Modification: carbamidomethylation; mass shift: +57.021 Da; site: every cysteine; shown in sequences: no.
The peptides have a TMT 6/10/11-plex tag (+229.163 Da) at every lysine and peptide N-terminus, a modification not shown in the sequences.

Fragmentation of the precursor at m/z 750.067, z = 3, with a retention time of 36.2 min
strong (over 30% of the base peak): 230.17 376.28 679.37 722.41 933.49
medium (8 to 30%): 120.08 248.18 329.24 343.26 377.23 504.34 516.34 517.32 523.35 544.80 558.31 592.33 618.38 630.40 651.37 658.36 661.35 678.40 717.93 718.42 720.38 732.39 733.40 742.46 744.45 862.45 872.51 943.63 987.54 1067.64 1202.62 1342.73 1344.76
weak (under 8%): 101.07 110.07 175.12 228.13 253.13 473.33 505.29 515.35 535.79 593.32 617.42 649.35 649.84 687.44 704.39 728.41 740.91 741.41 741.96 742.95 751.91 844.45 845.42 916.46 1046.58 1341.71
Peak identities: imm. Q at 101.07, cleaved tag at 230.17, b1 at 343.26, y1 at 376.28, y2 at 504.34, b3 at 517.32, y3 at 618.38, b4 at 630.40, y4 at 733.40, b5 at 744.45, y5-18 at 844.45, y5-17 at 845.42, y5 at 862.45, b6 at 872.51, y6-17 at 916.46, y6 at 933.49, b7 at 987.54, y7 at 1046.58, b9 at 1202.62
Possible sequences: {"LSSLNQDTNLAEDNQK": "firm"}
Modifications: only the fixed ones | Calculated monoisotopic mass: 2247.1748 Da | Share of listed intensity explained: 38% | Bonds covered: 13 of 15 | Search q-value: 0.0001 | Neutral mass: 2247.179 Da | Order not shown by the fragments: T8-N9

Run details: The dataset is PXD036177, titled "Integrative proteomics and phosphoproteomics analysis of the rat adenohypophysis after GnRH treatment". Material from Rattus norvegicus was analysed. Sample conditions: material: adenohypophysis; multiplexed conditions: negative control and GnRH (gonadorelin) treated. The digest was prepared with trypsin. MS instrument: Q Exactive HF | fragmentation: HCD.